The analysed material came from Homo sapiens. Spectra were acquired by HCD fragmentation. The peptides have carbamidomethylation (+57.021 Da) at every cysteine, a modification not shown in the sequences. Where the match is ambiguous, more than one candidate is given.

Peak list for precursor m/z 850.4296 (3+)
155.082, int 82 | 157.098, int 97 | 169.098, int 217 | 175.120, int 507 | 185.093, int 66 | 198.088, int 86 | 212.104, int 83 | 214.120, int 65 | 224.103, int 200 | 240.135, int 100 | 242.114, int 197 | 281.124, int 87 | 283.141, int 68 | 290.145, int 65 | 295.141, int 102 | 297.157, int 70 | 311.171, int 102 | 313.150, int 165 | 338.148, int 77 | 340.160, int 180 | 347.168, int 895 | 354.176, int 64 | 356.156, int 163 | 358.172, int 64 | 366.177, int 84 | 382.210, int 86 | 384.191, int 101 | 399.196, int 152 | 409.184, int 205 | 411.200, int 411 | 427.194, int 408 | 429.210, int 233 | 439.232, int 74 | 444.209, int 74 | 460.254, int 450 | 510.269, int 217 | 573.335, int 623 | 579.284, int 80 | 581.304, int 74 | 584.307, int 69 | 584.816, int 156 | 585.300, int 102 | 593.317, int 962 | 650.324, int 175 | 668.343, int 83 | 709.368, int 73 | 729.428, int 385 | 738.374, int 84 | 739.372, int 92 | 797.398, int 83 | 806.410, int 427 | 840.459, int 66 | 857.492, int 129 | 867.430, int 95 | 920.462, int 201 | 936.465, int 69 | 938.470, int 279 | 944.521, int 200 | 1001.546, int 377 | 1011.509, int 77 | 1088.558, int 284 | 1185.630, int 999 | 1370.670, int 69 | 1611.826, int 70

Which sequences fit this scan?
AAGSAAPAAAAGAPGSGGAPSGSQGVLIGDR (firm)

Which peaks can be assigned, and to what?
155.082: internal PG, 157.098: internal GV, 169.098: internal AP, 175.120: y(1), 185.093: internal PS, 214.120: internal AAA, 224.103: internal PGS-H2O, 240.135: internal AAP, 242.114: internal PGS, 283.141: internal GAPG, 290.145: y(2), 297.157: internal AGAP, 311.171: internal AAPA, 313.150: internal APGS, 340.160: b(5)-H2O, 347.168: y(3), 356.156: internal PGSGG, 358.172: b(5), 382.210: internal PAAAA, 411.200: b(6)-H2O, 427.194: internal PGSGGA, 429.210: b(6), 439.232: internal PAAAAG, 460.254: y(4), 573.335: y(5), 579.284: b(8)-H2O, 584.307: y(12)-H2O++, 593.317: y(12)++, 650.324: b(9)-H2O, 668.343: b(9), 729.428: y(7), 739.372: b(10), 797.398: y(18)-H2O++, 806.410: y(18)++, 840.459: y(8)-NH3, 857.492: y(8), 867.430: b(12), 920.462: b(13)-H2O, 938.470: b(13), 944.521: y(9), 1001.546: y(10), 1088.558: y(11), 1185.630: y(12), 1611.826: y(18)